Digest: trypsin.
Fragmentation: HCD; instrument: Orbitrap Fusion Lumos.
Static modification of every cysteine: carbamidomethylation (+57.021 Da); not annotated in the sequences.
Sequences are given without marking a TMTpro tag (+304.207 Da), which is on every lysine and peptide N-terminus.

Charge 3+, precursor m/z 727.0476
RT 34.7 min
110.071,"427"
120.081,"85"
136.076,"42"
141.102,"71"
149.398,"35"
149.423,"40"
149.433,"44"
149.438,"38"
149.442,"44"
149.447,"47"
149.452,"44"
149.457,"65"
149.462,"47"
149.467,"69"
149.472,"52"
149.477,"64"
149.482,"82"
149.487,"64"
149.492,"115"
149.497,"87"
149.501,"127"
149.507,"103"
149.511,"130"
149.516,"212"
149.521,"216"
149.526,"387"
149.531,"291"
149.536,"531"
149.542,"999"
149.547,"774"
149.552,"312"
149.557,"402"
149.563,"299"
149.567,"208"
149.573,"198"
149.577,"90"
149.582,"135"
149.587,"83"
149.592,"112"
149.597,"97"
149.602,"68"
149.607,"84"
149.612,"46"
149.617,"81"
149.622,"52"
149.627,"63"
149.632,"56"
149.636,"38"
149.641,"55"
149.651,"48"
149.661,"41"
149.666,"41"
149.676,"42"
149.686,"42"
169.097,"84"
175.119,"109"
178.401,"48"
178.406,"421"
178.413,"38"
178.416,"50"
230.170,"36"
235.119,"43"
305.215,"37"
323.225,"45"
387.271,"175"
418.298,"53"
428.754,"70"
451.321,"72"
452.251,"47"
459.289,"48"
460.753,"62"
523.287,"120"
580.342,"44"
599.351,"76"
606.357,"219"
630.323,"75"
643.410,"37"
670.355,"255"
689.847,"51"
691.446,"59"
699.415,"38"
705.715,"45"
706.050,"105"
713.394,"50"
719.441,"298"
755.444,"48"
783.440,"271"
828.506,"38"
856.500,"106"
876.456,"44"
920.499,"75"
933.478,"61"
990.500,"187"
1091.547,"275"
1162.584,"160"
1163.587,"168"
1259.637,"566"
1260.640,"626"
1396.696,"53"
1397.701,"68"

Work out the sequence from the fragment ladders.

The precursor, m/z 727.0476 with charge state 3+, has neutral mass 2178.121 Da.

With water plus a proton (19.018) as the starting point, the y ladder from the C-terminus reads:
y1 175.119: +156.101 = R
y3 387.271: +212.152 = possibly L/I + V
y5 599.351: +212.080 = possibly D + P
y6 713.394: +114.043 = N
y7 876.456: +163.062 = Y
y8 933.478: +57.022 = G
y9 990.500: +57.022 = G
y10 1091.547: +101.047 = T
y11 1162.584: +71.037 = A
y12 1259.637: +97.053 = P
y13 1396.696: +137.059 = H
Last y ion to whole peptide (MH+): 782.43 = a gap of unknown composition

b ladder as read from the N-terminus, with a proton (1.007) as the base:
b1 452.251: +451.244 = M(+15.99) with the terminal +304.21
b2 523.287: +71.036 = A
b3 670.355: +147.068 = F
b4 783.440: +113.085 = L/I
b5 920.499: +137.059 = H

Reading, N- to C-terminus: M[Oxidation]AFLHPATGGYN{212.080}{212.152}R (unresolved stretches are given as masses). L is written for L/I.

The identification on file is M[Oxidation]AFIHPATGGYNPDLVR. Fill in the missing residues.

PD weighs 212.080, for the gap of 212.080.
LV weighs 212.152, for the gap of 212.152.
Calculated mass 2178.122 Da; observed 2178.121 Da.

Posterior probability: 0.99
What each peak is: 175.119 y1, 387.271 y3, 599.351 y5, 713.394 y6, 876.456 y7, 933.478 y8, 990.500 y9, 1091.547 y10, 1162.584 y11, 1259.637 y12, 630.323 y12^2, 1396.696 y13, 452.251 b1, 523.287 b2, 670.355 b3, 783.440 b4, 920.499 b5, 460.753 b5^2, 689.847 y13-18^2, 459.289 b2-64, 606.357 b3-64, 719.441 b4-64, 856.500 b5-64, 755.444 a4, 705.715 parent-64^3, 110.071 immonium H, 120.081 immonium F, 136.076 immonium Y, 305.215 intact tag, 706.050 parent-64^3 isotope, 1163.587 y11 isotope, 1260.640 y12 isotope, 1397.701 y13 isotope